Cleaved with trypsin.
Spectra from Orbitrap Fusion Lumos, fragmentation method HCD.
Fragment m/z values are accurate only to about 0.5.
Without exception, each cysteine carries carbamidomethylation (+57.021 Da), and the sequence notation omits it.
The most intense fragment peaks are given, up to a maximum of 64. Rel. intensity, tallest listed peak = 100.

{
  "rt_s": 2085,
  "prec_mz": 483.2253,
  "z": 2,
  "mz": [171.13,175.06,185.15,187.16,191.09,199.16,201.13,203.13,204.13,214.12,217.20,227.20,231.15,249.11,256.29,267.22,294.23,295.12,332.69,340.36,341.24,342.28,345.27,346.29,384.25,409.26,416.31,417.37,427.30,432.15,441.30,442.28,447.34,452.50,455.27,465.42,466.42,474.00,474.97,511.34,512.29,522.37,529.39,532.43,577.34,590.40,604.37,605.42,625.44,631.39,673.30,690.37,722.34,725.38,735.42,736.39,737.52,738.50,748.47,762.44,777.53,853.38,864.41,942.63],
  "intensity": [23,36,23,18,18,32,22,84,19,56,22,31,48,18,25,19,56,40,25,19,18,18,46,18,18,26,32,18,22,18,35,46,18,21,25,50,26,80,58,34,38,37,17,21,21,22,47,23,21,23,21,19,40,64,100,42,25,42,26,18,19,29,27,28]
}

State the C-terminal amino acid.
K = lysine.

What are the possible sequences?
TEMYFFK
Chance of being right: 95%
Close rivals: nothing close

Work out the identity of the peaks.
{"203.13": "a2", "231.15": "b2", "294.23": "y2", "441.30": "y3", "474.00": "precursor-18(2+)", "604.37": "y4", "605.42": "y4 13C", "735.42": "y5", "736.39": "y5 13C", "864.41": "y6"}

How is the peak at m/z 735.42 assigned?
The identity of the m/z 735.42 peak is y5: the last 5 residues (MYFFK), charge 1+.

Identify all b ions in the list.
b2.

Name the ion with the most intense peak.
You are looking at y5 at m/z 735.42, which corresponds to the last 5 residues (MYFFK), charge 1+.

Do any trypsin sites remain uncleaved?
No missed sites.